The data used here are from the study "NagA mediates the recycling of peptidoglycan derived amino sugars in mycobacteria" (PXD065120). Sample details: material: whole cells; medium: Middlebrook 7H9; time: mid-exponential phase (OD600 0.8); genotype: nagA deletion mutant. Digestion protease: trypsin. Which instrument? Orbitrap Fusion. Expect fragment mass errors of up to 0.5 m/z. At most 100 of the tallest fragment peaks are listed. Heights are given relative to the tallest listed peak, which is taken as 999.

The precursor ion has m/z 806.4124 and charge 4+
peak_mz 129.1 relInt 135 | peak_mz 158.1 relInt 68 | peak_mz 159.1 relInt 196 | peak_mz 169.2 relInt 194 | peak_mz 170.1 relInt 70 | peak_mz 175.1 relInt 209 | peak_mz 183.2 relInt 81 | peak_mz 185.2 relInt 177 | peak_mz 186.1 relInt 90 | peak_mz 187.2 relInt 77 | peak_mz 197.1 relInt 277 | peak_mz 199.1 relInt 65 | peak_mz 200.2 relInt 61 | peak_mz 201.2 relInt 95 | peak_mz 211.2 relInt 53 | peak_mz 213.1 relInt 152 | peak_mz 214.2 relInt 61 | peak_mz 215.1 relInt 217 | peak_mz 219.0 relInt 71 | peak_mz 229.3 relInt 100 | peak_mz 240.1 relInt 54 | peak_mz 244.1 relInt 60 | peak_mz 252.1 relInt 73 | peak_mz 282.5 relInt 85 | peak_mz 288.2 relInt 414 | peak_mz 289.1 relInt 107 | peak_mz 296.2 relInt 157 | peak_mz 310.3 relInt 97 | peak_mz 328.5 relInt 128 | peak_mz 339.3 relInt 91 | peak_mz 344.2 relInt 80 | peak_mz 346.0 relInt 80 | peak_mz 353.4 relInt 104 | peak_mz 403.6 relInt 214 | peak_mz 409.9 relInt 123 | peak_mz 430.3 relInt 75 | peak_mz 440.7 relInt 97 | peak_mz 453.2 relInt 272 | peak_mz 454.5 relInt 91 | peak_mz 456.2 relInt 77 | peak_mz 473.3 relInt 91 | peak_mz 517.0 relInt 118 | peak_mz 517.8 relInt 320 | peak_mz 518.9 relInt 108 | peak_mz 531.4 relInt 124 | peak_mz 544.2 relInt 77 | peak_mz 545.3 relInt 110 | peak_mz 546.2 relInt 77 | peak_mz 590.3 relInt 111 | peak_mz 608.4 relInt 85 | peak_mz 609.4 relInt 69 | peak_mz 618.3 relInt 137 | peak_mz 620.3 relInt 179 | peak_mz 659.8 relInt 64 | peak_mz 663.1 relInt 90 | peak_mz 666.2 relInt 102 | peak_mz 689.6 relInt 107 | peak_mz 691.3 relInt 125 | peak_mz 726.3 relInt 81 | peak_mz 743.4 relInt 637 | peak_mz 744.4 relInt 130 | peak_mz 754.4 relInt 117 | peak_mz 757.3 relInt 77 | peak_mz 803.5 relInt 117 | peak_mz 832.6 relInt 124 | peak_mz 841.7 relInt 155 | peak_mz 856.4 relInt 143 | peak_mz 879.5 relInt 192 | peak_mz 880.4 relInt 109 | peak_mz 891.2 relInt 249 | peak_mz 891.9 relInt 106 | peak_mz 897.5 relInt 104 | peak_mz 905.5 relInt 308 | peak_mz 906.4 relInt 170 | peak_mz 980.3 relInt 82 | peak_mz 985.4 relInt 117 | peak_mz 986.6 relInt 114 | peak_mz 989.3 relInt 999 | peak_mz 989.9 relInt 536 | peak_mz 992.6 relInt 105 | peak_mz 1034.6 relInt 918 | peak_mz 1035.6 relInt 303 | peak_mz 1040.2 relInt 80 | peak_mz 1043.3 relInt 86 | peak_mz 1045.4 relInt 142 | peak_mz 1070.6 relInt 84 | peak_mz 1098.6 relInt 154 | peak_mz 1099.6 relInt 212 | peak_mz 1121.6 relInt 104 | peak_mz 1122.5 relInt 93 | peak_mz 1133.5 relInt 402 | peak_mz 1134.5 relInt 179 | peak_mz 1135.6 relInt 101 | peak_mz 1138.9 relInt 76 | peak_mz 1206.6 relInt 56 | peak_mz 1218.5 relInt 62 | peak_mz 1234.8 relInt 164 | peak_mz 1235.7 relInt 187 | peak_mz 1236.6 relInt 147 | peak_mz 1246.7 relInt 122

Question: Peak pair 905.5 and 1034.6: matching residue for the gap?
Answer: The difference is 129.1, which corresponds to glutamate (E), residue mass 129.0.

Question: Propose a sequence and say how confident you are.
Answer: {"RQTSFADVEVLPVVETTDHIEIPENDIR": "near certain"}

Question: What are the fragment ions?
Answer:
y1: 175.1
y2: 288.2
y6: 743.4
y7: 856.4
y8: 985.4
y9: 1098.6
y10: 1235.7
y14 2+: 841.7
y15 2+: 891.2
y17 2+: 989.3
y17 3+: 659.8
b4: 473.3
b5: 620.3
b6: 691.3
b8: 905.5
b8 2+: 453.2
b9: 1034.6
b9 2+: 517.8
b10: 1133.5
b11: 1246.7
y1-NH3: 158.1
b4-NH3: 456.2
y6 M+1: 744.4
b8 M+1: 906.4
b9 M+1: 1035.6
b10 M+1: 1134.5
y10 M+1: 1236.6

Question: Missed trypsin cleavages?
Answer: 1, namely after R1.

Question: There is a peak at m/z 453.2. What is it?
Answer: The peak at m/z 453.2 comes from b8 2+, that is, the first 8 residues (RQTSFADV), charge 2+.

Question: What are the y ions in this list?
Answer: y1, y2, y6, y7, y8, y9, y10, y14, y15 and y17.